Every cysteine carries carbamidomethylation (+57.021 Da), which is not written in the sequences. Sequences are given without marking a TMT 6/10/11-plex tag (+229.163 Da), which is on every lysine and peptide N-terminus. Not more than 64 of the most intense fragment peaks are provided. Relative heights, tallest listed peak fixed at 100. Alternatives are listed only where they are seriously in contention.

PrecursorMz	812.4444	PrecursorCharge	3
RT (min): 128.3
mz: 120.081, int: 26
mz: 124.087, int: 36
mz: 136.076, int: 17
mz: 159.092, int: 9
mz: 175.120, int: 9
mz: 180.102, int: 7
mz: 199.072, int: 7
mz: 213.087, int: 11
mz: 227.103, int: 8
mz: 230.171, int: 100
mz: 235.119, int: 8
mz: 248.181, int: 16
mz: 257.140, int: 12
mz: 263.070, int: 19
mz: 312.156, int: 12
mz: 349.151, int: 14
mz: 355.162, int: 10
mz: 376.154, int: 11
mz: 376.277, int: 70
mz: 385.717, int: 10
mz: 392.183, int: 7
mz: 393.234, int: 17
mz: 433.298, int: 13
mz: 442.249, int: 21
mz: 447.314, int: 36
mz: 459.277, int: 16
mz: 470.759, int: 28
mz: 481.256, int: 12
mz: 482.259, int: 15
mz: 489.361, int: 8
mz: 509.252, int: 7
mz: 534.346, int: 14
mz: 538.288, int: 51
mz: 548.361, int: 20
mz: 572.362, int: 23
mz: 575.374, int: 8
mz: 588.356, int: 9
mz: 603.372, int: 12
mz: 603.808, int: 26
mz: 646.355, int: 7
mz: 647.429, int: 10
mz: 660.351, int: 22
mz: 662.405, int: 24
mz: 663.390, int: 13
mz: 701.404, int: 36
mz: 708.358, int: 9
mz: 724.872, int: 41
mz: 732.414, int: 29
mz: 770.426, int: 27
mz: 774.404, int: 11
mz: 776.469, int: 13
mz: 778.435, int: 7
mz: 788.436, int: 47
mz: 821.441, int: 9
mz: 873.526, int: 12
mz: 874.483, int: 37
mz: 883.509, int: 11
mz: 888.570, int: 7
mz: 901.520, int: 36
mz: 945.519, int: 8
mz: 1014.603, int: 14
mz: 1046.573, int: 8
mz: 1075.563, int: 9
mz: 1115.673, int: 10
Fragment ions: 376.28 is y1 +K, 447.31 is y2 +A, 575.37 is y3 +Q, 662.41 is y4 +S, 874.48 is y6 +PD, 945.52 is y7 +A, 1046.57 is y8 +T, 459.28 is b3 +GTA, 572.36 is b4 +L, 701.40 is b5 +E, 788.44 is b6 +S, 901.52 is b7 +L, 1014.60 is b8 +I, 770.43 is b6-H2O, 883.51 is b7-H2O, 873.53 is a7, 376.15 is int(IM(+15.99)D), 230.17 is cleaved tag
Candidate peptides:
  GTALESLIM(+15.99)DITAPDSQAK [0.99]
PTMs: oxidation on M9
Formula: C99[13C]8H181N23[15N]2O36S
Theoretical neutral mass: 2434.3031 Da
Mass error: +3.4 ppm
Likely co-fragmented peptide: DKEEDMLEVLLDATK (3+), giving 548.36 is y3, 663.39 is y4, 776.47 is y5, 1075.56 is b5

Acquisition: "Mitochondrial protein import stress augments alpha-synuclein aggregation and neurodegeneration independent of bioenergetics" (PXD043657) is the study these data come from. Organism: Mus musculus. Protease: trypsin. Mass spectrometer used: Orbitrap Fusion Lumos.